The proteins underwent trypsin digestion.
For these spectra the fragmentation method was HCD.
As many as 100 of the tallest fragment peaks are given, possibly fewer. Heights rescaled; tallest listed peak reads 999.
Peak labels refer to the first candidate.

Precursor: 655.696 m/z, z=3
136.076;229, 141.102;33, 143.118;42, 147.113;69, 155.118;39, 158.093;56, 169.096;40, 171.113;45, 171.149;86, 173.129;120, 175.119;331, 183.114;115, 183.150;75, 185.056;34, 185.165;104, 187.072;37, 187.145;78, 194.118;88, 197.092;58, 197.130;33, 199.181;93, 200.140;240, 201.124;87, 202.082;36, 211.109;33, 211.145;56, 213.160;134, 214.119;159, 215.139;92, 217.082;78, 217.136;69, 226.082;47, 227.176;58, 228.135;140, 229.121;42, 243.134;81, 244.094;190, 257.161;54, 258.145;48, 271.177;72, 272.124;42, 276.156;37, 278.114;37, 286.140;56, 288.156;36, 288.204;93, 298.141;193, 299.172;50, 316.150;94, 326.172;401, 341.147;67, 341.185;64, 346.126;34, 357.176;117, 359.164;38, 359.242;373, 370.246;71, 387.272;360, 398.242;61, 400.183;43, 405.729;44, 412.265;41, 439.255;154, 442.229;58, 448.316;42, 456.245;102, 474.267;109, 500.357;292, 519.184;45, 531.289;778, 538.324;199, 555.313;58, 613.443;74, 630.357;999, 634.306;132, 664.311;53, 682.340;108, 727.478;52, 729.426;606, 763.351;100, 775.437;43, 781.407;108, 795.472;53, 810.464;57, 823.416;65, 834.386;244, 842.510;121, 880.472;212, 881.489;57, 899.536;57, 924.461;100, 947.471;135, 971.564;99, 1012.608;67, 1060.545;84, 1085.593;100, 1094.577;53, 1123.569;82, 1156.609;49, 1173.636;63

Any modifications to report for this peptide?
Modifications to report: none.

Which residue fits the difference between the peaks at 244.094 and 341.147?
The spacing comes out at 97.053. That corresponds to proline (P), residue mass 97.053.

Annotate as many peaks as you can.
175.119,y(1)+
359.242,y(3)+
474.267,y(4)+
531.289,y(5)+
630.357,y(6)+
729.426,y(7)+
842.510,y(8)+
971.564,y(9)+
1085.593,y(10)+
244.094,b(3)+
341.147,b(4)+
682.340,b(7)+
781.407,b(8)+
880.472,b(9)+
1123.569,b(11)+
158.093,y(1)-NH3+
229.121,y(4)-NH3++
226.082,b(3)-H2O+
272.124,int(VGD)
286.140,int(GDI)
326.172,int(PLD)
357.176,int(NEL)
439.255,int(PLDI)
442.229,int(VVNE)
456.245,int(VNEL)
538.324,int(PLDIV)

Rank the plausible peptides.
#1 GGEPLDIVVNELVVGDIAR (prob. 0.98)

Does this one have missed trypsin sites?
No missed sites.

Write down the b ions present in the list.
b3, b4, b7, b8, b9 and b11.

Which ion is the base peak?
m/z: 630.357 | Ion: y(6)+ | Description: the last 6 residues (VGDIAR), charge 1+

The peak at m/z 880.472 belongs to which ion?
Ion b(9)+ is the peak at m/z 880.472: the first 9 residues (GGEPLDIVV), charge 1+.